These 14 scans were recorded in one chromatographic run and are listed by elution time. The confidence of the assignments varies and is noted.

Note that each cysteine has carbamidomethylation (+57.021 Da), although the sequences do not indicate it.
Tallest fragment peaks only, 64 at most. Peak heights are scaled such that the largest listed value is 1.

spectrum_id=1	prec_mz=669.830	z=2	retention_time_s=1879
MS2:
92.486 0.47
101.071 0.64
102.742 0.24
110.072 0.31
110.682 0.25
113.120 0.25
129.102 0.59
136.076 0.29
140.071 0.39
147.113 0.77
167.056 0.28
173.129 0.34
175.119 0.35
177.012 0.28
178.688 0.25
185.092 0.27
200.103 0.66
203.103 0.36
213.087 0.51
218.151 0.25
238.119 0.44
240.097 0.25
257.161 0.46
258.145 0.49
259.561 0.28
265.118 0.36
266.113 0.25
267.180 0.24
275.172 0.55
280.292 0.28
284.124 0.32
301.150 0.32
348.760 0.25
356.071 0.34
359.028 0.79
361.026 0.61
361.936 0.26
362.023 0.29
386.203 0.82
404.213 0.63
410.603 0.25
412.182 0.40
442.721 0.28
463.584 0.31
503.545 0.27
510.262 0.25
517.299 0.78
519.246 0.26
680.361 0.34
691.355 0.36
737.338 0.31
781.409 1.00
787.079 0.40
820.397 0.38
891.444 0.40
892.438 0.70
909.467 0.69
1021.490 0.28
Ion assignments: 781.409 y6 | 386.203 y3-H2O | 517.299 y4 | 147.113 y1 | 892.438 y7-NH3 | 909.467 y7 | 101.071 immonium Q | 404.213 y3 | 129.102 y1-H2O | 275.172 y2 | 213.087 b2-H2O | 258.145 y2-NH3 | 257.161 y2-H2O | 412.182 b4-H2O | 203.103 a2 | 680.361 y5 | 301.150 int. TAQ | 284.124 b3-H2O | 136.076 immonium Y | 510.262 y8-H2O++
Peptide call: ETAQQTYLEQK
Confidence in the match: almost certain
Mods: none; Measured neutral mass: 1337.645 Da

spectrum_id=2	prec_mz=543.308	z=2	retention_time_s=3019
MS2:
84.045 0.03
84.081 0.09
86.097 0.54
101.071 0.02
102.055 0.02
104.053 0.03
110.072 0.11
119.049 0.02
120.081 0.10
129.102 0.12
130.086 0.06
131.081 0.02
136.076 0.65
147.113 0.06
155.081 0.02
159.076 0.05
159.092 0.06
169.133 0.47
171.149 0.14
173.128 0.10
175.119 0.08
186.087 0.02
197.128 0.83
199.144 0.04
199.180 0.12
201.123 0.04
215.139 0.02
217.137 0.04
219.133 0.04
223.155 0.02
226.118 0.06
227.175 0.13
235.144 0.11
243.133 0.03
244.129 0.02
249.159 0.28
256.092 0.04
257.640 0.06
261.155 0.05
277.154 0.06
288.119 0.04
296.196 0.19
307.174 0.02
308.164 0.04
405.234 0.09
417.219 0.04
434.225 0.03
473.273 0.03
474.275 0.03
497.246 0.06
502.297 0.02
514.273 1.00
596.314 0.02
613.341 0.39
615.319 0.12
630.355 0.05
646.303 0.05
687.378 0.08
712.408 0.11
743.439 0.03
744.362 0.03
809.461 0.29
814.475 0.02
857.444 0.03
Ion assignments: 514.273 y5 | 197.128 int. PV | 136.076 immonium Y | 86.097 immonium L/I | 169.133 int. PV-CO | 613.341 y6 | 809.461 y8 | 249.159 a2 | 296.196 int. PVV | 171.149 int. VV-CO | 712.408 y7 | 405.234 y8++ | 175.119 y1 | 257.640 y5++ | 277.154 b2 | 497.246 y5-NH3 | 417.219 y4 | 199.144 int. VV | 473.273 b4 | 155.081 int. PG | 307.174 y6++ | 596.314 y6-NH3 | 186.087 int. NA
Peptide call: LYPVVPGNAR
Confidence in the match: almost certain
Mods: none; Measured neutral mass: 1084.601 Da

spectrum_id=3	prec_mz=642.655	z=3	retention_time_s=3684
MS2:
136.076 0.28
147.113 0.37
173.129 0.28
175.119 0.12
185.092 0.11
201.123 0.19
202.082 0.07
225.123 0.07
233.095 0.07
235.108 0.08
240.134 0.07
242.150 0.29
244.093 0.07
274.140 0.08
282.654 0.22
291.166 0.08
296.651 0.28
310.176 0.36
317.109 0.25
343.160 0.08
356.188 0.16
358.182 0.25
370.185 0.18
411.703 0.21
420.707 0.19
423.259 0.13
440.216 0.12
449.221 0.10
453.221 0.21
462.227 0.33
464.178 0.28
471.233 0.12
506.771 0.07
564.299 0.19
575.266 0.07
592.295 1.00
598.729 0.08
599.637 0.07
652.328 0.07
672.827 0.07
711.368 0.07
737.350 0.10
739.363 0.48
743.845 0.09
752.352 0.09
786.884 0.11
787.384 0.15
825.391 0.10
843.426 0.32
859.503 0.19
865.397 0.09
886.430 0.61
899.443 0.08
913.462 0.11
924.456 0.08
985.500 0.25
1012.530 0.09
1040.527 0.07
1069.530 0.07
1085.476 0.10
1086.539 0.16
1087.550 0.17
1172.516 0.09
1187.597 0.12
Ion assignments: 592.295 b5 | 886.430 y7 | 739.363 b6 | 147.113 y1 | 310.176 y2 | 462.227 b8-H2O++ | 296.651 b5++ | 173.129 int. TV-CO | 464.178 int. FSND | 136.076 immonium Y | 985.500 y8 | 358.182 b3 | 317.109 int. SND | 411.703 b7-H2O++ | 420.707 b7++ | 201.123 int. TV | 564.299 a5 | 370.185 b6++ | 1087.550 y9 M+1 | 1086.539 y9 | 423.259 y3 | 471.233 b8++ | 1187.597 b10 | 752.352 b13++ | 743.845 b13-NH3++ | 1012.530 a9 | 235.108 int. FS | 343.160 int. NDI | 202.082 b2 | 1040.527 b9 | 575.266 b5-NH3 | 652.328 y5 | 711.368 a6
Peptide call: NSRPHFTTVFSNDIYK
Confidence in the match: almost certain
Mods: none; Measured neutral mass: 1924.943 Da

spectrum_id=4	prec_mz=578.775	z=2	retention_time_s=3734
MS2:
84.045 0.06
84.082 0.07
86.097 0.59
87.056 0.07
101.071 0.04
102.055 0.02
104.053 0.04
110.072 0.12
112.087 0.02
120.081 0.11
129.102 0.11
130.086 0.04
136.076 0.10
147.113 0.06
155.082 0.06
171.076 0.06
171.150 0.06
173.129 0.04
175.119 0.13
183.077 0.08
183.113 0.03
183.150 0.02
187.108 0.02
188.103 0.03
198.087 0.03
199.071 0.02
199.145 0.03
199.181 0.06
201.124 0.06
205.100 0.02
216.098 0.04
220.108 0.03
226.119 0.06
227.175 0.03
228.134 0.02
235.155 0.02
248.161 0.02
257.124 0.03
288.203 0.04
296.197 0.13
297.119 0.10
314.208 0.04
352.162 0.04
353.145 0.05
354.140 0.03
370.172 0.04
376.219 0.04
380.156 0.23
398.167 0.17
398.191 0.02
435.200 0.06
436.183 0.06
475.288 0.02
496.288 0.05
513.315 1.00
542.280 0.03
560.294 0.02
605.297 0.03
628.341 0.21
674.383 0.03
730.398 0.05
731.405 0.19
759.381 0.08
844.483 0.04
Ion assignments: 513.315 y4 | 86.097 immonium L/I | 380.156 b4-H2O | 628.341 y5 | 398.167 b4 | 175.119 y1 | 297.119 b3 | 759.381 y6 | 183.077 b2 | 87.056 immonium N | 84.045 a1 | 155.082 a2 | 226.119 int. PQ | 496.288 y4-NH3 | 101.071 immonium Q | 370.172 a4 | 104.053 immonium M | 216.098 int. NT | 288.203 y2 | 198.087 int. NT-H2O | 188.103 int. NT-CO | 112.087 immonium R-NH3
Peptide call: (pyro)-QANTMDPQLR
Confidence in the match: almost certain
Mods: cyclisation to pyroglutamate on the N-terminus; Measured neutral mass: 1155.535 Da

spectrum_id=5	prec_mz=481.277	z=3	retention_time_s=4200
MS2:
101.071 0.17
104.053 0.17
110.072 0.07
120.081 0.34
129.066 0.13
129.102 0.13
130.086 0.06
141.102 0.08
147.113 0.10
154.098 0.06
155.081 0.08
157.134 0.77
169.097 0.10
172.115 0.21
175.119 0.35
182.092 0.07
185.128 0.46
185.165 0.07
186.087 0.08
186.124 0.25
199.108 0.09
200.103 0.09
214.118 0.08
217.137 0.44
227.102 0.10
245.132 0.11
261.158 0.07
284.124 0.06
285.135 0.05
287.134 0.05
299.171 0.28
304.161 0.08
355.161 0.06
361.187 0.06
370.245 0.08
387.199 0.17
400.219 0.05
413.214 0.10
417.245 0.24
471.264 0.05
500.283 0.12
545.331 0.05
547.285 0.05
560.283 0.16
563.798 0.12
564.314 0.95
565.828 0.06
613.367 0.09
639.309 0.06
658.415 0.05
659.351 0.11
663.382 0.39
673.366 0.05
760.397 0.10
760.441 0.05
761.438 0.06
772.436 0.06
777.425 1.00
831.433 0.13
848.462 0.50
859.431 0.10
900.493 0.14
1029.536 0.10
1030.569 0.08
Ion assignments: 101.071 a2 | 129.066 b2 | 129.102 y1-H2O | 147.113 y1 | 200.103 b3 | 1030.569 y9 | 182.092 b3-H2O | 130.086 y1-NH3 | 545.331 y5 | 658.415 y6
Peptide call: GAAIVEDKLVEGLK
Confidence in the match: highly likely
Mods: none; Measured neutral mass: 1440.809 Da

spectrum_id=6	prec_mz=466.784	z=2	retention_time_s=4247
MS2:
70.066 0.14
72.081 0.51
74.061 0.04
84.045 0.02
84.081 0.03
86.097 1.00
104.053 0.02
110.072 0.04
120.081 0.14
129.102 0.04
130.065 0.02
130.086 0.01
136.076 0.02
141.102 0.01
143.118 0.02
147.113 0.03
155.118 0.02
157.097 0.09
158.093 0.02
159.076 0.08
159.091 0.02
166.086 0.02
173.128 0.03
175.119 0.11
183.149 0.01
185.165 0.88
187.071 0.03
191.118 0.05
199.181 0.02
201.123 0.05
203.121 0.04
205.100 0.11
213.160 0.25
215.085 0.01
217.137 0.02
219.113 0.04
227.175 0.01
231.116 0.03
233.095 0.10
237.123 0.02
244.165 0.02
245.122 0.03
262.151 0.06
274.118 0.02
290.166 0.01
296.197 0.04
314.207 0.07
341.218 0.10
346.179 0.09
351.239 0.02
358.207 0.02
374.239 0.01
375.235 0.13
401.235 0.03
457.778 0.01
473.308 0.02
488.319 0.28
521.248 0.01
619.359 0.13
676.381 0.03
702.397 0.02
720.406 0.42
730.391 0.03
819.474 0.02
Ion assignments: 86.097 immonium L/I | 185.165 a2 | 72.081 immonium V | 720.406 y6 | 488.319 y4 | 213.160 b2 | 619.359 y5 | 375.235 y3 | 205.100 int. TM-CO | 175.119 y1 | 233.095 int. TM | 346.179 int. TML | 314.207 b3 | 262.151 y2 | 201.123 int. VT | 296.197 b3-H2O | 74.061 immonium T | 245.122 y2-NH3 | 173.128 int. VT-CO | 401.235 y7-H2O++ | 358.207 y3-NH3 | 104.053 immonium M | 819.474 y7 | 199.181 int. LI-CO | 702.397 y6-H2O | 158.093 y1-NH3 | 227.175 int. LI | 215.085 int. TM-H2O | 457.778 precursor-H2O++
Peptide call: LVTMLISR
Confidence in the match: almost certain
Mods: none; Measured neutral mass: 931.553 Da

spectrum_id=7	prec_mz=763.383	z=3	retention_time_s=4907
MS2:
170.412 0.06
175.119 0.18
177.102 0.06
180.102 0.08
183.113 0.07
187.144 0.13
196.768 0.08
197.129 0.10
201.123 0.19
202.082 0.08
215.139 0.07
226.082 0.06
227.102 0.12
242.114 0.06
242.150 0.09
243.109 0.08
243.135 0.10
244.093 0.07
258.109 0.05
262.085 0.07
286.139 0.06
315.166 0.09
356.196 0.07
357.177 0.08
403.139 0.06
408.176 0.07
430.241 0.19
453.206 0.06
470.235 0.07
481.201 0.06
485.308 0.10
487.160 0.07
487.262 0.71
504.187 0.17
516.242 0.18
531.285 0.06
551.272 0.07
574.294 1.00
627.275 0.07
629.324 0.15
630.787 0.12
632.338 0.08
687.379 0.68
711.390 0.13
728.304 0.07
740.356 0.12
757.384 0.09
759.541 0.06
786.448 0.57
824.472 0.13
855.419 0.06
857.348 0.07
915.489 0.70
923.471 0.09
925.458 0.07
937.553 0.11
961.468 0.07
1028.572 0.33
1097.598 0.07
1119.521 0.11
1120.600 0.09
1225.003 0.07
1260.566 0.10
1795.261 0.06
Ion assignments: 574.294 y6 | 487.262 y5 | 915.489 y9 | 687.379 y7 | 786.448 y8 | 1028.572 y10 | 201.123 b2 | 430.241 y4 | 175.119 y1 | 516.242 b5 | 504.187 int. QTCN | 629.324 b6 | 740.356 b7-NH3 | 1260.566 b11 | 243.135 int. LE | 242.150 int. LQ | 757.384 b7 | 315.166 b3 | 243.109 int. NQ | 202.082 int. SN | 215.139 int. LE-CO | 183.113 b2-H2O | 470.235 y5-NH3 | 262.085 int. TC | 356.196 int. NLQ | 403.139 int. CNQ | 242.114 int. SGP
Peptide call: ISNSNLQTCNQLEVLSGPASR
Confidence in the match: almost certain
Mods: only the fixed ones; Measured neutral mass: 2287.127 Da

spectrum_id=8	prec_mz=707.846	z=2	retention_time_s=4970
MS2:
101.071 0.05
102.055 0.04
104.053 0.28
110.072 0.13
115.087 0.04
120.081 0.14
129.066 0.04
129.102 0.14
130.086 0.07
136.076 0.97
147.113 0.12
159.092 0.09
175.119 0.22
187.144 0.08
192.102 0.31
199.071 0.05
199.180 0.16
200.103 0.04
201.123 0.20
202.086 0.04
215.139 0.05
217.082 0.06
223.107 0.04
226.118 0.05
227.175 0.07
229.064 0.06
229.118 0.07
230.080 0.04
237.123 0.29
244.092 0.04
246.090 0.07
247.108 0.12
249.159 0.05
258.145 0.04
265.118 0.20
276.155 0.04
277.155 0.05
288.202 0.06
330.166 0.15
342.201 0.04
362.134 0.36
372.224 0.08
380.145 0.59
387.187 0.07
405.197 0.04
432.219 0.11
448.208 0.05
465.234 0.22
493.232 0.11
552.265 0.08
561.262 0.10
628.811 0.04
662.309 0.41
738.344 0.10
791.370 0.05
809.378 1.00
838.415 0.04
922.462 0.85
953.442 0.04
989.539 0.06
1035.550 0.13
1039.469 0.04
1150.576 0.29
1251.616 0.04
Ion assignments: 809.378 y6 | 136.076 immonium Y | 922.462 y7 | 380.145 b3 | 662.309 y5 | 362.134 b3-H2O | 237.123 a2 | 1150.576 y9 | 465.234 a4 | 175.119 y1 | 201.123 int. DI-CO | 265.118 b2 | 199.180 int. IL-CO | 330.166 int. TDI | 120.081 immonium F | 1035.550 y8 | 247.108 b2-H2O | 493.232 b4 | 432.219 y3 | 561.262 y4 | 229.118 int. DI | 227.175 int. IL | 217.082 int. TD | 101.071 immonium Q | 791.370 y6-H2O | 199.071 int. TD-H2O | 1251.616 y10 | 405.197 y6++ | 102.055 immonium E | 342.201 int. DIL
Peptide call: YTDILFTEQER
Confidence in the match: almost certain
Mods: none; Measured neutral mass: 1413.677 Da

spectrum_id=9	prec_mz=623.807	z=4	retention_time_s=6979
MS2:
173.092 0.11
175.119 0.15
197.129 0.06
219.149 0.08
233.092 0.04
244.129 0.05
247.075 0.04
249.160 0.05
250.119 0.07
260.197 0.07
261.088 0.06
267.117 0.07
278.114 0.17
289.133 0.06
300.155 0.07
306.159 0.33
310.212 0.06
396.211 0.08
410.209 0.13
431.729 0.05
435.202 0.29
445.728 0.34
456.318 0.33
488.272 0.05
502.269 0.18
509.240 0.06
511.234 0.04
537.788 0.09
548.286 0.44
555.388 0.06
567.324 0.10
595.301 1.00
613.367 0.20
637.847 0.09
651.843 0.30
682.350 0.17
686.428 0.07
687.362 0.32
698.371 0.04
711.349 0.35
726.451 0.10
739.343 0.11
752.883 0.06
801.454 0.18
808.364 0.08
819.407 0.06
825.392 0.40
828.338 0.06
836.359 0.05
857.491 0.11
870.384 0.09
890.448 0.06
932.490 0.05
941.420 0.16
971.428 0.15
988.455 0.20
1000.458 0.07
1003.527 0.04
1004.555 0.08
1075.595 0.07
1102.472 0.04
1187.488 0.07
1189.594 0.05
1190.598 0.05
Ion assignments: 595.301 b11++ | 548.286 y4 | 825.392 y6 | 711.349 y5 | 445.728 b8++ | 306.159 y2 | 687.362 b13++ | 651.843 b12++ | 435.202 y3 | 988.455 y7 | 502.269 b9++ | 278.114 int. YN | 682.350 b6 | 971.428 y7-NH3 | 175.119 y1 | 410.209 b7++ | 567.324 b5 | 537.788 b10++ | 808.364 y6-NH3 | 250.119 int. YN-CO | 300.155 int. IAD | 197.129 int. VP | 819.407 b7 | 890.448 b8 | 289.133 y2-NH3 | 752.883 b14++ | 1190.598 b11 M+1 | 1189.594 b11 | 1003.527 b9 | 1102.472 y8-NH3
Peptide call: VRVPDDHAIADLAMYNYIEMR
Confidence in the match: almost certain
Mods: none; Measured neutral mass: 2491.199 Da

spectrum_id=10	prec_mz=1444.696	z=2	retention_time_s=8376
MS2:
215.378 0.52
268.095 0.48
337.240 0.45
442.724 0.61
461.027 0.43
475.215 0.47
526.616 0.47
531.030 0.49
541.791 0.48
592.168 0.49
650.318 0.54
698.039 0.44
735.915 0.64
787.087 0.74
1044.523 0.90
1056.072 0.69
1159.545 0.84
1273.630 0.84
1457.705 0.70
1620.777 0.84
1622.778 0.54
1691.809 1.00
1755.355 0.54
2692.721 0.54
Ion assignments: 1691.809 y15 | 1044.523 y9 | 1620.777 y14 | 1159.545 y10 | 1457.705 y13 | 475.215 b5
Peptide call: ATQSSLYEFGIAYNAIDGNQANNWIK
Confidence in the match: about even
Measured neutral mass: 2887.377 Da

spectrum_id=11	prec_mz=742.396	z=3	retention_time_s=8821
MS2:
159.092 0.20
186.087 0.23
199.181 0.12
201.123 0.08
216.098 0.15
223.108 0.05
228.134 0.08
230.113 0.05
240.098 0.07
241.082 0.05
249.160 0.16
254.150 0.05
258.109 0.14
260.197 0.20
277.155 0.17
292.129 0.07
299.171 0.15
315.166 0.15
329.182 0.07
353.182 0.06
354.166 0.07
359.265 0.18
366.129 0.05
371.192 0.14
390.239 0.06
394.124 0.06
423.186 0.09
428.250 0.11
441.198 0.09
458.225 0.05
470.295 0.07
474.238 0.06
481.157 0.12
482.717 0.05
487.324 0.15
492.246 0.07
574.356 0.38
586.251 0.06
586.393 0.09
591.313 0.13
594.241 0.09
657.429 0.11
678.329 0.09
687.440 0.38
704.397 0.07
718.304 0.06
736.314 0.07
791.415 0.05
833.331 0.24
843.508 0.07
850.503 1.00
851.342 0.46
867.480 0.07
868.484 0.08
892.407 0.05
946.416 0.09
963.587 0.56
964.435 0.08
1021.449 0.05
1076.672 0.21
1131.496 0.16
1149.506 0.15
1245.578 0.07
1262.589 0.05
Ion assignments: 850.503 y7 | 963.587 y8 | 851.342 b7 | 687.440 y6 | 574.356 y5 | 833.331 b7-H2O | 186.087 int. GQ | 1076.672 y9 | 260.197 y2 | 359.265 y3 | 277.155 int. IY | 249.160 int. IY-CO | 1131.496 b10-H2O | 315.166 int. SQV | 299.171 int. LGQ | 487.324 y4 | 216.098 int. SQ | 1149.506 b10 | 371.192 b3 | 258.109 b2 | 481.157 int. SYDD | 428.250 int. LSQV | 441.198 b4-NH3 | 946.416 b8-H2O | 964.435 b8 | 228.134 int. QV | 201.123 int. IS | 329.182 int. LSQ | 736.314 b6 | 492.246 int. YLSQ | 470.295 y4-NH3 | 240.098 b2-H2O | 354.166 b3-NH3 | 390.239 int. LIY | 394.124 int. YDD | 353.182 b3-H2O | 718.304 b6-H2O | 366.129 int. SYD | 1021.449 b9 | 458.225 b4 | 241.082 b2-NH3 | 230.113 a2 | 1262.589 b11
Peptide call: QEISYDDLGQLIYLSQVLK
Confidence in the match: almost certain
Mods: none; Measured neutral mass: 2224.166 Da

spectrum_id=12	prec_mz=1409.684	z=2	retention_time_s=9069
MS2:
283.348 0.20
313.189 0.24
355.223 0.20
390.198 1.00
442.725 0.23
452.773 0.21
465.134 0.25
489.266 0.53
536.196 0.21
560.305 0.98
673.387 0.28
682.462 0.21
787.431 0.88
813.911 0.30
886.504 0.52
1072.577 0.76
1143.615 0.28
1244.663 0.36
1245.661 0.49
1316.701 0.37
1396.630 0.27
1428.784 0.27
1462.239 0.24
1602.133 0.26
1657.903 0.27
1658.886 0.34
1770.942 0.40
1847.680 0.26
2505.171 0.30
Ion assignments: 390.198 y4 | 560.305 y6 | 787.431 y8 | 1072.577 y10 | 489.266 y5 | 886.504 y9 | 1245.661 y12 M+1 | 1244.663 y12 | 673.387 y7 | 1143.615 y11 | 1428.784 y14 | 1657.903 y16 | 313.189 int. QLA
Peptide call: MQEQDEDATLTQLATAWVNIAVGGEK
Confidence in the match: highly likely
Mods: none; Measured neutral mass: 2817.353 Da

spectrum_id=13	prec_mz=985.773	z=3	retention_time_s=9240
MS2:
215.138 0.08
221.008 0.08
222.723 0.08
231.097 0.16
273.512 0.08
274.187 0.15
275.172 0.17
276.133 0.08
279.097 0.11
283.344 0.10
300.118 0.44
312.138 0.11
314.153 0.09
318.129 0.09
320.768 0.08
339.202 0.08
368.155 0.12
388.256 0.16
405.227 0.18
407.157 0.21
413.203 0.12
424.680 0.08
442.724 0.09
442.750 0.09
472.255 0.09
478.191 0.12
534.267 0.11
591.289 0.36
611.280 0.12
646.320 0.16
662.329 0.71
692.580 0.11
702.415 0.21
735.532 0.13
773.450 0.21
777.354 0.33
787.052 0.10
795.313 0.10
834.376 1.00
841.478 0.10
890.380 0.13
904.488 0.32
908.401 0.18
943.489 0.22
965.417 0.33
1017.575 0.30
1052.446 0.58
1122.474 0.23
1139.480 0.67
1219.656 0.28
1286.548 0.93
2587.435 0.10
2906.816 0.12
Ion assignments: 834.376 y8 | 1286.548 y12 | 662.329 y6 | 1139.480 y11 | 1052.446 y10 | 300.118 int. TDT-H2O | 591.289 y5 | 965.417 y9 | 777.354 y7 | 1122.474 b10-H2O | 407.157 b3 | 908.401 b8 | 405.227 y3 | 231.097 int. TE | 274.187 y2 | 890.380 b8-H2O | 478.191 b4 | 279.097 b2 | 534.267 y4 | 795.313 b7 | 318.129 int. TDT | 215.138 int. TI
Peptide call: YDQATDTIMTVTESIFSSMGDAGEMVR
Confidence in the match: almost certain
Mods: none; Measured neutral mass: 2954.297 Da

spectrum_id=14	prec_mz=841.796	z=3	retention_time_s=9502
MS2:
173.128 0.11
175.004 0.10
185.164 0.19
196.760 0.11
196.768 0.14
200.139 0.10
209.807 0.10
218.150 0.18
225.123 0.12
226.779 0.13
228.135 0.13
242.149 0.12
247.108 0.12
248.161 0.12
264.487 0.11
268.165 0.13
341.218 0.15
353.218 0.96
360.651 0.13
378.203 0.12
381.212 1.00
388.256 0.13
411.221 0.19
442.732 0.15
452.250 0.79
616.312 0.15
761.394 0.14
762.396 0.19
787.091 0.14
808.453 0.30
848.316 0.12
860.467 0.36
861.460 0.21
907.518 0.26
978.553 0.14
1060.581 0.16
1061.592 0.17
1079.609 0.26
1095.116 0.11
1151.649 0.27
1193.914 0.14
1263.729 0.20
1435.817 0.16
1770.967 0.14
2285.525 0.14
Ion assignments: 381.212 b4 | 353.218 a4 | 452.250 b5 | 808.453 y7 | 907.518 y8 | 1079.609 y10 | 1263.729 y12 | 411.221 y3 | 1061.592 y10-H2O | 1435.817 y14 | 341.218 int. LNL | 978.553 y9 | 228.135 int. GVA | 378.203 int. YIT | 248.161 y2 | 225.123 b2
Peptide call: (pyro)-QIGVAYITATSTALATAVGLNLYTK
Confidence in the match: highly likely
Mods: cyclisation to pyroglutamate on the N-terminus; Measured neutral mass: 2522.366 Da

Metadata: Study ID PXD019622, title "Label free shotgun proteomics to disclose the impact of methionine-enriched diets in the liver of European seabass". Taxon: Dicentrarchus labrax. European seabass juveniles were fed plant-based diets with four dietary methionine levels (0.77%, 1%, 1.36% and 1.66% w/w; 1% is the reference diet) for 85 days in triplicate tanks. Liver proteomes of three fish per tank (nine per diet) were compared by label-free shotgun proteomics to assess the hepatic response to methionine supplementation. Experimental condition: material: liver; time: 85 days of feeding. Digestion: trypsin. Spectrometer: Q Exactive.